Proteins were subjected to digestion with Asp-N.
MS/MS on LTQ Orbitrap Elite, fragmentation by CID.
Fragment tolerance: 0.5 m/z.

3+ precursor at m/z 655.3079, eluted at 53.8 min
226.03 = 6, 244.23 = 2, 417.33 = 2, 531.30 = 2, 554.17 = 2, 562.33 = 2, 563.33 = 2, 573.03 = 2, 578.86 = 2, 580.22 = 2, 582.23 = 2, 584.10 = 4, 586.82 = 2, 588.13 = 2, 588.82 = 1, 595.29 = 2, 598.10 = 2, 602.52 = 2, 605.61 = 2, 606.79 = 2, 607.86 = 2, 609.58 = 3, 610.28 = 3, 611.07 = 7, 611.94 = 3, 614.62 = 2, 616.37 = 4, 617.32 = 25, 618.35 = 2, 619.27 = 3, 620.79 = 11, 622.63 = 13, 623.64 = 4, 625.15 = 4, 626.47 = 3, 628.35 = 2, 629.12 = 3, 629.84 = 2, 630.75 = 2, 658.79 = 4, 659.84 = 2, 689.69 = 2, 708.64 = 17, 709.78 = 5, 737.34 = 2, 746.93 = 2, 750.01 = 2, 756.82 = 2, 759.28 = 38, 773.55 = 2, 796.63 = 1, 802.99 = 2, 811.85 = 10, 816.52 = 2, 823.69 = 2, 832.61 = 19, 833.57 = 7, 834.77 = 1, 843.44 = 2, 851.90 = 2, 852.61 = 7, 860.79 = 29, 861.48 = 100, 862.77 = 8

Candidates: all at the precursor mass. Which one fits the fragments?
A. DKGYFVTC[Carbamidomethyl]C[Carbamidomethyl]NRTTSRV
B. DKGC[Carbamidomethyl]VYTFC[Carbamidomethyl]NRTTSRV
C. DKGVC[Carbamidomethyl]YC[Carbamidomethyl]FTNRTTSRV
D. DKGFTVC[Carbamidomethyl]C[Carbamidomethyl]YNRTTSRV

D fits best.

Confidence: near certain, 99%
Fragment matches:
226.03 b2-H2O
531.30 b5-H2O
578.86 y9++
617.32 y15+++
658.79 y10++
708.64 y11++
759.28 y12++
832.61 y13++
860.79 y14++